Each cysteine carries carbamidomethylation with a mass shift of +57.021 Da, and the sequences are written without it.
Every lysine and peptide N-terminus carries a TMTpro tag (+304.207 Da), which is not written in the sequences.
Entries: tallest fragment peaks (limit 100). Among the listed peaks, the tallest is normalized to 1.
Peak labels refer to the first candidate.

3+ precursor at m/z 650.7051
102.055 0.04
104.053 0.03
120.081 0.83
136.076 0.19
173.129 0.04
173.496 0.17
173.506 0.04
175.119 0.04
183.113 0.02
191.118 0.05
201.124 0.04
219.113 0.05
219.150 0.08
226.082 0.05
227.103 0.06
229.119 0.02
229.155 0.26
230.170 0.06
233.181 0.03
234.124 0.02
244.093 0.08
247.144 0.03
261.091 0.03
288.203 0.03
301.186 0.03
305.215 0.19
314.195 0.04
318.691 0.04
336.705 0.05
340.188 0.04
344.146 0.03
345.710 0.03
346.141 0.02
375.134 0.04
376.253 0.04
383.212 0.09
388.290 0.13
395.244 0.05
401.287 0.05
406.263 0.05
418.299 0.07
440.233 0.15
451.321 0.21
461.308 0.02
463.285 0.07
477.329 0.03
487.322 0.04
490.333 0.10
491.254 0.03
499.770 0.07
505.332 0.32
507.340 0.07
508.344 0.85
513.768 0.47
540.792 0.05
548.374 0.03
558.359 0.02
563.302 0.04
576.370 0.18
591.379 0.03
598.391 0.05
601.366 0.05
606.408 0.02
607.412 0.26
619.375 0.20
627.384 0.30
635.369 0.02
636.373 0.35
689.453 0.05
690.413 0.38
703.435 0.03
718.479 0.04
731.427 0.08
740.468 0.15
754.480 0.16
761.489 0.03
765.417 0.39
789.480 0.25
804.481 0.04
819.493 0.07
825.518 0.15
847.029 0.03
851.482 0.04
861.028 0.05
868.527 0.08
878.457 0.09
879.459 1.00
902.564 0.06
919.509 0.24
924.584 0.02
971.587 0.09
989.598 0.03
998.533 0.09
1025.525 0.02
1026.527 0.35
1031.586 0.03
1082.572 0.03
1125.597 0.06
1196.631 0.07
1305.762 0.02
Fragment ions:
175.119  y1
288.203  y2
401.287  y3
627.384  y5
314.195  y5²⁺
740.468  y6
868.527  y7
1031.586  y8
376.253  b1
463.285  b2
576.370  b3
689.453  b4
804.481  b5
919.509  b6
1082.572  b7
558.359  b3-H2O
548.374  a3
102.055  E immonium
136.076  Y immonium
305.215  whole tag
Sequence: ASLLDDYQLPEILR [90%]
Error: +7.2 ppm
Matched intensity: 16%
Cleavages seen: 12 of 13
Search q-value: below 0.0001
Species: Mus musculus
Precursor neutral mass: 1949.093 Da
Residues whose order the peaks leave open: P10-E11

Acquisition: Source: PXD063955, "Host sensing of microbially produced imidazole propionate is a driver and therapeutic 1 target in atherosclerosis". Organism: Mus musculus. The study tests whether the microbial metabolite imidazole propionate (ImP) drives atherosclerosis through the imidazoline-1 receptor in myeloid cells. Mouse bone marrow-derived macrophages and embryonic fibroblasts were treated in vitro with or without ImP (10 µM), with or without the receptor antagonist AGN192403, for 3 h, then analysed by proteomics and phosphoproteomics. The peptides come from proteins digested with trypsin. The instrument in this experiment was Orbitrap Fusion; ions were fragmented by HCD.